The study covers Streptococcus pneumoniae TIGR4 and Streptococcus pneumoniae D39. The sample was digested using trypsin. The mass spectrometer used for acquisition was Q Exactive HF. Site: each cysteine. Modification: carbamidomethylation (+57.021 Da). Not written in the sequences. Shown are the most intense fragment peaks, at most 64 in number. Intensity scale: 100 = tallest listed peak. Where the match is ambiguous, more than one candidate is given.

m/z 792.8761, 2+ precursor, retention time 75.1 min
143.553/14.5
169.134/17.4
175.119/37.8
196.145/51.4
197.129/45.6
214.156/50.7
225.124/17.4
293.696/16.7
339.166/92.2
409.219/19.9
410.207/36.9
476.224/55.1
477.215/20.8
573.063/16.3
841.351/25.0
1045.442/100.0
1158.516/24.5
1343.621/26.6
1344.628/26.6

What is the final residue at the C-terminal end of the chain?
R = arginine.

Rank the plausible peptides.
QINALGFSYDWDR
Reliability: near certain, 99%

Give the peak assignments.
y1 at 175.119, a2 at 214.156, b2-17 at 225.124, b3-17 at 339.166, b4-18 at 409.219, b4-17 at 410.207, y3 at 476.224, y6 at 841.351, y8 at 1045.442, y9 at 1158.516, y11 at 1343.621, y11 M+1 at 1344.628

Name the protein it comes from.
Leucine--tRNA ligase (leuS, Q04MJ2, Streptococcus pneumoniae), residues 111 to 123.

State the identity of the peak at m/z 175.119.
m/z 175.119 is y1: the last residue (R), charge 1+.

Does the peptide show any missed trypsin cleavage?
Zero missed sites.

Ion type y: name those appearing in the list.
y1, y3, y6, y8, y9 and y11.